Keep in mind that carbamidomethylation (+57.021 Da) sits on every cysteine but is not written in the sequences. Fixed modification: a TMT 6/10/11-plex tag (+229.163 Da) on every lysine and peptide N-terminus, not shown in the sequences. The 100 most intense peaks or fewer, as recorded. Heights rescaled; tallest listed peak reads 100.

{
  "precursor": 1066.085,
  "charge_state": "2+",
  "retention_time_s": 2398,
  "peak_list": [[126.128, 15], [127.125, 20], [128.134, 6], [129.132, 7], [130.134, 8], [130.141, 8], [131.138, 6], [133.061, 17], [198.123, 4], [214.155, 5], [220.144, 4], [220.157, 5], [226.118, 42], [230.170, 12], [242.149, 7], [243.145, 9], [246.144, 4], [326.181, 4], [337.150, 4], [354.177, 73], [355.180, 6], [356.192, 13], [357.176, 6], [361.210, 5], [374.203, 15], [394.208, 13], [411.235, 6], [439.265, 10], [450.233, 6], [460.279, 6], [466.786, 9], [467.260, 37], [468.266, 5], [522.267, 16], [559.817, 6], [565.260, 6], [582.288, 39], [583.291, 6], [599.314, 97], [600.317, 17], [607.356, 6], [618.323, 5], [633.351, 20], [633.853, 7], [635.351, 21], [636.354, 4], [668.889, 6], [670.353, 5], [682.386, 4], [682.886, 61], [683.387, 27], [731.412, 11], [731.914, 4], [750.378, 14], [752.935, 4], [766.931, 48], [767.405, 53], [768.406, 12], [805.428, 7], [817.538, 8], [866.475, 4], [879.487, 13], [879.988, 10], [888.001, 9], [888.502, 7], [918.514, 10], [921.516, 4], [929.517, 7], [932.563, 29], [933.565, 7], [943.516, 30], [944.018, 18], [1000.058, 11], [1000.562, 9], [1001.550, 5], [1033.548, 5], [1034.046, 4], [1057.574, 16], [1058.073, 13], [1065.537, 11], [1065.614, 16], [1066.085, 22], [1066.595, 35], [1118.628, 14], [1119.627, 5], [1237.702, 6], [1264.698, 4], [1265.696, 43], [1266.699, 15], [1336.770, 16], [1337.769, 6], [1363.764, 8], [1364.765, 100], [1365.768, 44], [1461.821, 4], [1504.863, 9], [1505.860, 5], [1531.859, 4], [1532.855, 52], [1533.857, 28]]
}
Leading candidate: MVKDGEFVPAPQQLN (near certain, 99%)
Elemental formula: C90[13C]8H157N21[15N]2O27S; Theoretical neutral mass: 2130.1549 Da; Explained intensity: 88%; Bond coverage: 12 of 14; Measured neutral mass: 2130.155 Da
Ions assigned: y1+ 133.061 | y2+ 246.144 | y3+ 374.203 | y5+ 599.314 | y6+ 670.353 | y7+ 767.405 | y8+ 866.475 | b1+ 361.210 | b2+ 460.279 | b3+ 817.538 | b4+ 932.563 | b6+ 1118.628 | b7+ 1265.696 | b7++ 633.351 | b8+ 1364.765 | b8++ 682.886 | b9+ 1461.821 | b9++ 731.412 | b10+ 1532.855 | b10++ 766.931 | b12++ 879.487 | b13++ 943.516 | b14++ 1000.058 | y3-H2O+ 356.192 | y3-NH3+ 357.176 | y5-NH3+ 582.288 | y7-NH3+ 750.378 | a7+ 1237.702 | a8+ 1336.770 | a10+ 1504.863 | p-NH3++ 1057.574 | p++ 1066.085 | internal-PQ-CO 198.123 | internal-QL-CO 214.155 | internal-PQ 226.118 | internal-QL 242.149 | internal-PQQ 354.177 | internal-PAPQ 394.208 | internal-PQQL 467.260 | internal-PAPQQ 522.267 | internal-PAPQQL 635.351 | intact tag 230.170 | reporter ion 126.128 | reporter ion 127.125 | reporter ion 128.134 | reporter ion 129.132 | reporter ion 130.134 | reporter ion 130.141 | reporter ion 131.138 | internal-PQQ 13C 355.180 | internal-PQQL 13C 468.266 | y5-NH3+ 13C 583.291 | y5+ 13C 600.317 | b7++ 13C 633.853 | internal-PAPQQL 13C 636.354 | b8++ 13C 683.387 | b9++ 13C 731.914 | y7+ 13C 768.406 | b12++ 13C 879.988 | b4+ 13C 933.565 | b13++ 13C 944.018 | b14++ 13C 1000.562 | p-NH3++ 13C 1058.073 | p++ 13C 1066.595 | b6+ 13C 1119.627 | b7+ 13C 1266.699 | a8+ 13C 1337.769 | b8+ 13C 1365.768 | a10+ 13C 1505.860 | b10+ 13C 1533.857

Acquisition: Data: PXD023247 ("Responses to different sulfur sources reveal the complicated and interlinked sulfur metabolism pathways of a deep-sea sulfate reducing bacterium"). Taxon: Oceanidesulfovibrio marinus. Conditions of this sample: run type: fraction series; strain: CS1; material: cells. The digesting enzyme was trypsin. These are HCD spectra acquired on Q Exactive Plus.